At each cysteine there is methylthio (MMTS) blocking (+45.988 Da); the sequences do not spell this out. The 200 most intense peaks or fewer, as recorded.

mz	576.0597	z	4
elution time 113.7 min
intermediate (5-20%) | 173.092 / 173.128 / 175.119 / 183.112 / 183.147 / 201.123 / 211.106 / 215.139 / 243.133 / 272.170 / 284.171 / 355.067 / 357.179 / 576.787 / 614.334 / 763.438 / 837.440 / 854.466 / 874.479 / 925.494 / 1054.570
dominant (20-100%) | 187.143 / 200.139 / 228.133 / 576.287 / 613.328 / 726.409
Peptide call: NLEAPLRDPIQEAQLSELHK
Posterior probability: 0.90
Could also be: none in contention
Modified residues: none
Calculated mass: 2300.2125 Da
Mass error: -1.2 ppm
Bond coverage: 8 of 19
From protein: Intermembrane lipid transfer protein VPS13 (VPS13, Q07878)
Location: 388-407
Protein's organism: Saccharomyces cerevisiae
Observed mass: 2300.210 Da
Residues the ladder does not order: N1-L2, A4-Q11, S16-L18, H19-K20
What each peak is: 173.128 int LS-CO | 183.112 int LS-H2O | 200.139 a2 | 201.123 int LS | 211.106 b2-NH3 | 215.139 int LE-CO | 228.133 b2 | 243.133 int LE | 284.171 y2 | 357.179 b3 | 613.328 y5 | 614.334 y5 M+1 | 726.409 y6 | 837.440 y7-NH3 | 854.466 y7 | 925.494 y8 | 1054.570 y9

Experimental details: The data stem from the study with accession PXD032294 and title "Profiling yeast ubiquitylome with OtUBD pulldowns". The sample material stems from Saccharomyces cerevisiae. Sample conditions: material: whole cell lysate, affinity pulldown eluate; medium: YPD; time: mid-exponential phase. Digest: trypsin. The instrument was Q Exactive.